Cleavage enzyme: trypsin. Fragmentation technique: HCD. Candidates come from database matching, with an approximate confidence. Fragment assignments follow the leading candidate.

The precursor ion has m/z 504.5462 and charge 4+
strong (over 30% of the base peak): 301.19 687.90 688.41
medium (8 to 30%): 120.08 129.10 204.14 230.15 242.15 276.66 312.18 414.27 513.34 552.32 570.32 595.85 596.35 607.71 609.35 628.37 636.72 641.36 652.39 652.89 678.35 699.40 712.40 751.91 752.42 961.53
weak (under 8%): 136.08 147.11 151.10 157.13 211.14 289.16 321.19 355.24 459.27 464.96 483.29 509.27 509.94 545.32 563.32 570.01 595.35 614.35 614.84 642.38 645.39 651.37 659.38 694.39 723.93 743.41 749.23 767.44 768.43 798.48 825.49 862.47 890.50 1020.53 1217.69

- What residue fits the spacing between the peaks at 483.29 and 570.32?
  A residue mass of 87.03, that of serine (S), matches the observed gap of 87.03.

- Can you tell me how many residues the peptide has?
  A total of 19 residues.

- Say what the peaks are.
  129.10 = y1-H2O; 136.08 = immonium Y; 147.11 = y1; 151.10 = y3^2; 204.14 = y2; 211.14 = int(LP); 230.15 = int(TK); 242.15 = b2; 301.19 = y3; 355.24 = b3; 414.27 = y4; 483.29 = b4; 513.34 = y5; 545.32 = y10^2; 552.32 = b5-H2O; 570.32 = b5; 595.85 = y11^2; 596.35 = y11^2 iso1; 609.35 = b11^2; 628.37 = y6; 641.36 = b6; 652.39 = y12^2; 652.89 = y12^2 iso1; 687.90 = y13^2; 688.41 = y13^2 iso1; 699.40 = y7; 712.40 = b7; 751.91 = b14^2; 752.42 = b14^2 iso1; 798.48 = y8; 825.49 = b8; 961.53 = y9; 1217.69 = b11

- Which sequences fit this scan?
  LQLQSAAITKYVADVLPGK (prob. 99%)

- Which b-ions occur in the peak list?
  b2, b3, b4, b5, b6, b7, b8, b11 and b14.

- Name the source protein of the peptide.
  B box and SPRY domain-containing protein (BSPRY, Q5W0U4), residues 77 to 95.